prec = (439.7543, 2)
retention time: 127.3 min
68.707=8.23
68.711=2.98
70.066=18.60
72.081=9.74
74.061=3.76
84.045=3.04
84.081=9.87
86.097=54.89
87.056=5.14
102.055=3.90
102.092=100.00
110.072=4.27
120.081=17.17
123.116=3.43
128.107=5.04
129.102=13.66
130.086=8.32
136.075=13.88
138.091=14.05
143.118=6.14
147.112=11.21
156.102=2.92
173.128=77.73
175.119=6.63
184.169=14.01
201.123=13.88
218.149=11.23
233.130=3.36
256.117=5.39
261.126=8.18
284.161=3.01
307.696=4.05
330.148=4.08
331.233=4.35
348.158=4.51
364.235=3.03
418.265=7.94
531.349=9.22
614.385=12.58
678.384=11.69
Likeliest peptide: SLM[+15.9949]LSIAK, probability 0.99
Modified residues: oxidation on M3 | Formula: C38H71N9O12S | Matched intensity: 51% | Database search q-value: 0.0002 | Protein match: Troponin I type 2a (Skeletal, fast), tandem duplicate 1 isoform X1 (tnni2a.1, A0AC58IV62) | Measured neutral mass: 877.494 Da | Residues whose order the peaks leave open: S1-L2
Assigned peaks:
173.128,a2
86.097,immonium L/I
201.123,b2
129.102,y1-H2O
614.385,y6-CH4SO
678.384,y6
218.149,y2
147.112,y1
84.081,immonium K-NH3
531.349,y5
130.086,y1-NH3
261.126,LM[+15.9949] internal
418.265,y4
348.158,b3
331.233,y3
330.148,b3-H2O
233.130,LM[+15.9949]-CO internal
284.161,b3-CH4SO

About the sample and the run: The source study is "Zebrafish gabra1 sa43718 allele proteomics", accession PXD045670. The sample comes from Danio rerio. Recorded for this sample: material: whole brain homogenate. Digest: trypsin. Source instrument: Q Exactive.